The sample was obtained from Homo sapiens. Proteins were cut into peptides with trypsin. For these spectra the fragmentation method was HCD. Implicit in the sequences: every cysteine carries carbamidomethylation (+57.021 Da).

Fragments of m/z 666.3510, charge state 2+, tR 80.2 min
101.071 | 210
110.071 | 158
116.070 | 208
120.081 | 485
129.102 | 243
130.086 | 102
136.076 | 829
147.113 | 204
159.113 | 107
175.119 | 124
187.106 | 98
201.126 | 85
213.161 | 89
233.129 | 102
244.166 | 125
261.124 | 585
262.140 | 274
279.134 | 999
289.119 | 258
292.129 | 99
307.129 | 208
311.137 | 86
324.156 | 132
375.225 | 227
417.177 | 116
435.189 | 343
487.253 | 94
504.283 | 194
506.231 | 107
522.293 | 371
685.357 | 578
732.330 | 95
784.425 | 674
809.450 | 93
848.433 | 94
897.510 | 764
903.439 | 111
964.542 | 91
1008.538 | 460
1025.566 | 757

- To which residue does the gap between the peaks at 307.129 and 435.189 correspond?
  It works out to 128.060, which fits glutamine (Q) (residue mass 128.059).

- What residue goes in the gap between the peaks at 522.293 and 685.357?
  With a residue mass of 163.063, tyrosine (Y) matches the gap of 163.064.

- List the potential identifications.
  (ac)-TYQLVYFLDK
Probability: 0.99

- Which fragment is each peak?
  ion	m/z
imm. Q	101.071
a1+	116.070
imm. F	120.081
y1-H2O+	129.102
y1-NH3+	130.086
imm. Y	136.076
y1+	147.113
internal-LV	213.161
y2+	262.140
a2+	279.134
b2-H2O+	289.119
internal-YQ	292.129
b2+	307.129
internal-YF	311.137
y3+	375.225
b3-H2O+	417.177
b3+	435.189
y4-H2O+	504.283
y4+	522.293
y5+	685.357
y6+	784.425
y7+	897.510
y8-NH3+	1008.538
y8+	1025.566

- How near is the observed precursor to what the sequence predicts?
  Theoretical m/z 666.3477; mass error +4.9 ppm.

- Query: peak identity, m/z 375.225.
  m/z 375.225, ion y3+, the last 3 residues (LDK), charge 1+.